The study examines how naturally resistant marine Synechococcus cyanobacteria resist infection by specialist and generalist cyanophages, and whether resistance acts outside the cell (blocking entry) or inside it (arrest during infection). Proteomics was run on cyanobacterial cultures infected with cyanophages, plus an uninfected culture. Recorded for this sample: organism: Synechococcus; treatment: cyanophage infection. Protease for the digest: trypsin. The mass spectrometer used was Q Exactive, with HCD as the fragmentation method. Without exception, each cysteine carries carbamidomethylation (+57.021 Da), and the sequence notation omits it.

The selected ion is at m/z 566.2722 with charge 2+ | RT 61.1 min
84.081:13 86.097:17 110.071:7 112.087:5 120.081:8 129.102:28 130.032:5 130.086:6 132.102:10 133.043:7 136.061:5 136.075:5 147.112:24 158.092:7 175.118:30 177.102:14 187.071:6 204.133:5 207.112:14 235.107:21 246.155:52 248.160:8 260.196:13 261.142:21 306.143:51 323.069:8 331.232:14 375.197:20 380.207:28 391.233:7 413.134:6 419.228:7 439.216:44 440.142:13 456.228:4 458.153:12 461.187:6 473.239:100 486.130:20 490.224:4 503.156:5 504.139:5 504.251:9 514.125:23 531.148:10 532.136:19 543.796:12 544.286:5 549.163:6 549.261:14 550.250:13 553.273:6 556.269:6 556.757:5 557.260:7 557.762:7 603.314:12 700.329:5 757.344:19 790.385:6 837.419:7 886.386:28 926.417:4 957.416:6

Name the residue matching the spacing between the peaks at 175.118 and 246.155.
Observed difference: 71.037. Matching residue: alanine (A). Residue mass: 71.037.

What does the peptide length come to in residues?
10 residues.

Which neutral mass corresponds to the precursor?
By the relation M = (m/z − 1.00728) × 2, M is 1130.530 Da.

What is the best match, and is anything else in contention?
ADADRLDEAR (99%)

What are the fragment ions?
immonium L/I	86.097
immonium R-NH3	112.087
y_1-NH3	158.092
y_1	175.118
b_2	187.071
y_2	246.155
y_3	375.197
y_6++	380.207
y_8++	473.239
y_4	490.224
precursor-H2O++	557.260
precursor-NH3++	557.762
b_7	757.344
b_8	886.386
b_9	957.416